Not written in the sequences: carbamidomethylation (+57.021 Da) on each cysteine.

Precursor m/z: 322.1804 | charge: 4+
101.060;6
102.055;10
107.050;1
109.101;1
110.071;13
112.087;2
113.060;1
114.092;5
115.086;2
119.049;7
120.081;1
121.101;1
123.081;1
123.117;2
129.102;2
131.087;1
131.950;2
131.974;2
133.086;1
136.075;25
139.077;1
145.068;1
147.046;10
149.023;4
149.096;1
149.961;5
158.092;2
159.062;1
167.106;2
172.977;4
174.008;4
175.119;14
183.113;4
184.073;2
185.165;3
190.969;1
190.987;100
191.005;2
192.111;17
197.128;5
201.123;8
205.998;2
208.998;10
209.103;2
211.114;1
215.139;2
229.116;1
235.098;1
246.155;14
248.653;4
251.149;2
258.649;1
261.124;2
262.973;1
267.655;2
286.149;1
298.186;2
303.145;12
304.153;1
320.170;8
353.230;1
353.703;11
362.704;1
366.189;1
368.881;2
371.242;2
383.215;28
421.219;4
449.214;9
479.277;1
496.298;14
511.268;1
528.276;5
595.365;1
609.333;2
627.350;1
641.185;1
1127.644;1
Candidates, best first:
1. YREIEVIHAR | 50%
2. YRELEVIHAR | 50%
The sequence fits with Ile and with Leu.
Measured neutral mass: 1284.692 Da
Peak labels, taking the likeliest candidate:
| m/z | ion |
|---|---|
| 102.055 | imm. E |
| 110.071 | imm. H |
| 112.087 | imm. R-NH3 |
| 136.075 | imm. Y |
| 158.092 | y1-NH3 |
| 175.119 | y1 |
| 192.111 | y3++ |
| 201.123 | internal-EV-CO |
| 209.103 | internal-HA |
| 229.116 | internal-EV |
| 246.155 | y2 |
| 248.653 | y4++ |
| 251.149 | internal-IH |
| 286.149 | internal-RE |
| 298.186 | y5++ |
| 303.145 | b2-NH3 |
| 320.170 | b2 |
| 353.703 | y6-H2O++ |
| 362.704 | y6++ |
| 366.189 | y3-NH3 |
| 383.215 | y3 |
| 421.219 | a3 |
| 449.214 | b3 |
| 479.277 | y4-NH3 |
| 496.298 | y4 |
| 528.276 | internal-REIE |
| 595.365 | y5 |

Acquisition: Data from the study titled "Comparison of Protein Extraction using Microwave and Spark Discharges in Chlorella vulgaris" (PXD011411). Species sampled: Chlorella vulgaris. Cleaved with trypsin. The fragmentation method was HCD, and the measurements were made on Q Exactive.